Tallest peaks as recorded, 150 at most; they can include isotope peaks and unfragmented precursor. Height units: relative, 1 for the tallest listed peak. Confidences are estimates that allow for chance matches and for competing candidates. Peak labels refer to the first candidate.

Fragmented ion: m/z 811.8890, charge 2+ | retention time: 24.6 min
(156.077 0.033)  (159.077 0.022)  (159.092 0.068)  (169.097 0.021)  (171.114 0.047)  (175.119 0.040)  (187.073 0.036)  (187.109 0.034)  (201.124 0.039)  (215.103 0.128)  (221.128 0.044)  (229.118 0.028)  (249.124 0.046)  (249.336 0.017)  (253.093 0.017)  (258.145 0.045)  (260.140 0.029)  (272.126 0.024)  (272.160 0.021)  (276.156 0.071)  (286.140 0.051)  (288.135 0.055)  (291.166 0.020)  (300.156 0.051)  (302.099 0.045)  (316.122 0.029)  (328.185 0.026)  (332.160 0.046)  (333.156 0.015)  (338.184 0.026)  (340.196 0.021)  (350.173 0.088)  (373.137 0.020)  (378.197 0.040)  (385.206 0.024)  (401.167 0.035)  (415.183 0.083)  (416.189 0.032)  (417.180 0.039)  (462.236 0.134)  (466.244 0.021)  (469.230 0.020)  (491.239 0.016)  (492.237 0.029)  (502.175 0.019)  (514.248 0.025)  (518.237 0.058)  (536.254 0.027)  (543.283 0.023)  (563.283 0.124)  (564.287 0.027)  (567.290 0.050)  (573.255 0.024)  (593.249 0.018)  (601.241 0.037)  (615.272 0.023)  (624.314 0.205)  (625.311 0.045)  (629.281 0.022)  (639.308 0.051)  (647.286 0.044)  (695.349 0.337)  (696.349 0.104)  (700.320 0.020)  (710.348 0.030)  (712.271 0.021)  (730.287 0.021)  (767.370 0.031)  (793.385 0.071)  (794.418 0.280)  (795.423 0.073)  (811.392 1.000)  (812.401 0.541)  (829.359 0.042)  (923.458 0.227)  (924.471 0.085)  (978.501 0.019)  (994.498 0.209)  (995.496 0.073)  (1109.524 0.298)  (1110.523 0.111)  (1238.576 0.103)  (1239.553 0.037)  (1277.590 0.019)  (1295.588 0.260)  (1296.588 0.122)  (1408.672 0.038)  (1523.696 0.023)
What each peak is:
159.077,internal GT
171.114,internal LG
175.119,y1
187.073,internal GE
187.109,a2
201.124,internal DL-CO
215.103,b2
229.118,internal DL
286.140,internal DLG
300.156,internal LGE
302.099,internal GED
328.185,b3
338.184,y2
373.137,internal GEDA
385.206,b4
415.183,internal DLGE
416.189,internal DLGE isotope
462.236,y8^2
466.244,y3
514.248,b5
567.290,y4
624.314,y5
629.281,b6
695.349,y6
696.349,y6 isotope
700.320,b7
794.418,y7
795.423,y7 isotope
829.359,b8
923.458,y8
994.498,y9
995.496,y9 isotope
1109.524,y10
1110.523,y10 isotope
1238.576,y11
1277.590,y12-H2O
1295.588,y12
1296.588,y12 isotope
1408.672,y13
1523.696,y14
Proposed sequence: VDLGEDAEVAGTQYR
Estimated probability: 99%
Mods: none; Share of listed intensity explained: 52%; Bond coverage: 14 of 14; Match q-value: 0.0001; Neutral mass: 1621.763 Da; Residues whose order the peaks leave open: none

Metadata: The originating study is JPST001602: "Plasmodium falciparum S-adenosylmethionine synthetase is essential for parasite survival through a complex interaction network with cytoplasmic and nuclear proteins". Sample conditions: organism: Plasmodium falciparum; strain: NF54; extract: streptavidin pull-down of biotinylated proteins; method: nanoLC-MS/MS Orbitrap Exploris 480 DDA positive mode. The digesting enzyme was trypsin. The experiment used HCD for fragmentation.